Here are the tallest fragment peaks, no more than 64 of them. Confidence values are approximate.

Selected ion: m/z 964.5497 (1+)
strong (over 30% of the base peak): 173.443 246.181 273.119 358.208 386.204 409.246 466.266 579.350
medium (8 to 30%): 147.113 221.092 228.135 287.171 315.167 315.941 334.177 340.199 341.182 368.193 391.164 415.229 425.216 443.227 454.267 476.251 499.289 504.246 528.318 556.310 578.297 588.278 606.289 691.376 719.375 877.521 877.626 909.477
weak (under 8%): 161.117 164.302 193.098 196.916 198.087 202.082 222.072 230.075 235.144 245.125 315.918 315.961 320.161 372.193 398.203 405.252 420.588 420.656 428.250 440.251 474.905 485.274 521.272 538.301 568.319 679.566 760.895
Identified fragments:
466.266 → y4
358.208 → a5
579.350 → y5
386.204 → b5
273.119 → b4
409.246 → y3
246.181 → y2
334.177 → internal-IGY
556.310 → b7
147.113 → y1
221.092 → internal-GY
315.167 → internal-SGGI
368.193 → b5-H2O
691.376 → a8
719.375 → b8
528.318 → a7
228.135 → internal-GGI
499.289 → b6
538.301 → b7-H2O
202.082 → internal-SGG
193.098 → internal-GY-CO
320.161 → internal-GYV
245.125 → a4
Peptide matches:
1. ASGGIIGYVK	99%
Modified residues: none | Mass error: +3.6 ppm | Backbone bonds with an ion: 6 of 9 | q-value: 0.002 | Taxon: Homo sapiens | Measured neutral mass: 963.542 Da

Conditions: Organism: Homo sapiens. Protease: none. For these measurements the instrument was Orbitrap Fusion.